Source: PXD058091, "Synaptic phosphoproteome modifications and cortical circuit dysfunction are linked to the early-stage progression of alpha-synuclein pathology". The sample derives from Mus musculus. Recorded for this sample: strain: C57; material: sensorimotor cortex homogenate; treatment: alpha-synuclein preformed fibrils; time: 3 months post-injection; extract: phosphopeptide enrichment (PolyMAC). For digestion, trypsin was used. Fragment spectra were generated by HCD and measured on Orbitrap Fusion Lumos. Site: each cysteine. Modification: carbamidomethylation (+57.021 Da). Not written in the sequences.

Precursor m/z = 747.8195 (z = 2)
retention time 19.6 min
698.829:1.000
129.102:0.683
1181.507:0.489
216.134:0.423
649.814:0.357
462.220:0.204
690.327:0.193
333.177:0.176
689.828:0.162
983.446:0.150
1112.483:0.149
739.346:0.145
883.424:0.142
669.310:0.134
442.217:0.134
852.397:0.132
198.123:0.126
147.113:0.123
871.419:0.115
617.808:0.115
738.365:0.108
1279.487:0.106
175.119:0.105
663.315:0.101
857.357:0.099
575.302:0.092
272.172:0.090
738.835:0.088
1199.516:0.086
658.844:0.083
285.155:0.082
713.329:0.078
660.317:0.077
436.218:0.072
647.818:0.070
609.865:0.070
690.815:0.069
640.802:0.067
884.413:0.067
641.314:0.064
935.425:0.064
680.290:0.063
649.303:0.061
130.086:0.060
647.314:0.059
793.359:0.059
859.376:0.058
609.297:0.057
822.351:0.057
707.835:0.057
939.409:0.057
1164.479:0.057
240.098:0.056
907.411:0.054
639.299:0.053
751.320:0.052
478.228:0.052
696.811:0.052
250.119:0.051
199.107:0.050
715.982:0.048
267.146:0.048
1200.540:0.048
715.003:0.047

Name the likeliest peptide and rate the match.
{"SKS[+79.9663]EMNYIEGEK": "very high"}

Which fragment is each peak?
y1 at 147.113; y3 at 333.177; y4 at 462.220; y5 at 575.302; y6 at 738.365; y7 at 852.397; y8 at 983.446; y9 at 1112.483; y10 at 1279.487; b2 at 216.134; y1-H2O at 129.102; y1-NH3 at 130.086; y10-H3PO4 at 1181.507; b2-H2O at 198.123; b2-NH3 at 199.107; b3-H3PO4 at 285.155; b7-H3PO4 at 822.351; b8-H3PO4 at 935.425; prec-H3PO4^2 at 698.829

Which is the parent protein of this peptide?
Sorbin and SH3 domain-containing protein 1 (Sorbs1, Q62417), residues 268 to 279.

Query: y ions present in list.
y1, y3, y4, y5, y6, y7, y8, y9 and y10.